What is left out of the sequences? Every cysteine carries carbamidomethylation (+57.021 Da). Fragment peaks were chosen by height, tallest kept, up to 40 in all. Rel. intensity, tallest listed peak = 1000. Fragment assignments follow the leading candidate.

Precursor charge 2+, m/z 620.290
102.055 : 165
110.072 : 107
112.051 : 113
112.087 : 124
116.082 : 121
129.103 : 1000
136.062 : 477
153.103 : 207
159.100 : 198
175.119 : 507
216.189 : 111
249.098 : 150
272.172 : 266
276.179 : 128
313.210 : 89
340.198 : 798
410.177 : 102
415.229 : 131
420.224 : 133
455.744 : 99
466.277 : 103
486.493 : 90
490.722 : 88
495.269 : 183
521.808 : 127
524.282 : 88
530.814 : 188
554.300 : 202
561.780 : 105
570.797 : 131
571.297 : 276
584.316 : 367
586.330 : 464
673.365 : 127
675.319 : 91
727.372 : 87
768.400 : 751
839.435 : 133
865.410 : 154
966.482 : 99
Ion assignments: no ion series assigned
Interpretation: not identified
Precursor neutral mass: 1238.565 Da

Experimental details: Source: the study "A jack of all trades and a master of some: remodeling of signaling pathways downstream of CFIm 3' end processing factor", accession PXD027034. The specimen is from Homo sapiens. Experimental condition: material: cultured cells (cell line). Measured on Q Exactive HF.